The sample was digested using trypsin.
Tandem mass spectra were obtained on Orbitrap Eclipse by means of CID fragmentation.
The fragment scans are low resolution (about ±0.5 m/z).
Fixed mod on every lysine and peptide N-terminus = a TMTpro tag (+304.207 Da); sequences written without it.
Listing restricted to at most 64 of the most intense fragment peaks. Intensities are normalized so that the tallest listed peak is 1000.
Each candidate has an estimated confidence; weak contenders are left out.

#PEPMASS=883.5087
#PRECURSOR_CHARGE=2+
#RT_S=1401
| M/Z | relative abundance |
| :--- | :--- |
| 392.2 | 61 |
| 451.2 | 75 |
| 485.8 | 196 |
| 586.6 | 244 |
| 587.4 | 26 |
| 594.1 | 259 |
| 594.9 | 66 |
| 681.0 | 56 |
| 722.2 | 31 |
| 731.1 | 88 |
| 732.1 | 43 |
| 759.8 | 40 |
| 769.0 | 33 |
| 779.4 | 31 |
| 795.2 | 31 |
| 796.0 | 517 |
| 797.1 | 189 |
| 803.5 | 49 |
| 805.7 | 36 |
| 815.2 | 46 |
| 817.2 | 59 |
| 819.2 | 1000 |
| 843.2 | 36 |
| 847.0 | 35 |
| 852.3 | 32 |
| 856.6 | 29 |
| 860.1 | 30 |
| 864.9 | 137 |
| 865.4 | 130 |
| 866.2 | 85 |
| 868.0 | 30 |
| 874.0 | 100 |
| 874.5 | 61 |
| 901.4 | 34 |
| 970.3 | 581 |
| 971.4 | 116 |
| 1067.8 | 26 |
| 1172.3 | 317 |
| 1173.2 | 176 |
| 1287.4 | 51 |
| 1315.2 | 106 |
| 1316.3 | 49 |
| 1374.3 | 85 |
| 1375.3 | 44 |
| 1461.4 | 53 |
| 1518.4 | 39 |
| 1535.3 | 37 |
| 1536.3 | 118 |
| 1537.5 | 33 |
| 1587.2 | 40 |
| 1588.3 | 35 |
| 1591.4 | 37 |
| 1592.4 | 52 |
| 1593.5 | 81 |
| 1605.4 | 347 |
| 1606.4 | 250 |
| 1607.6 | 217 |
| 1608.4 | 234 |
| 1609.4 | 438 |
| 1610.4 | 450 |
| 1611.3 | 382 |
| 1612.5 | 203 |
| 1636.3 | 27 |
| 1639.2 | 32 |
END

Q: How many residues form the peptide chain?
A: It has 8 residues.

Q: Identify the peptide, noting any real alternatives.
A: SSDSDSKK (confident)

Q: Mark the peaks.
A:
- 970.3: y3+
- 1172.3: y5+
- 586.6: y5++
- 1374.3: y7+
- 594.1: b3+
- 681.0: b4+
- 796.0: b5+
- 865.4: y2-H2O+
- 864.9: b6-H2O+
- 797.1: b5+ iso1
- 971.4: y3+ iso1
- 1173.2: y5+ iso1
- 1375.3: y7+ iso1

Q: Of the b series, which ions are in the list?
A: b3, b4 and b5.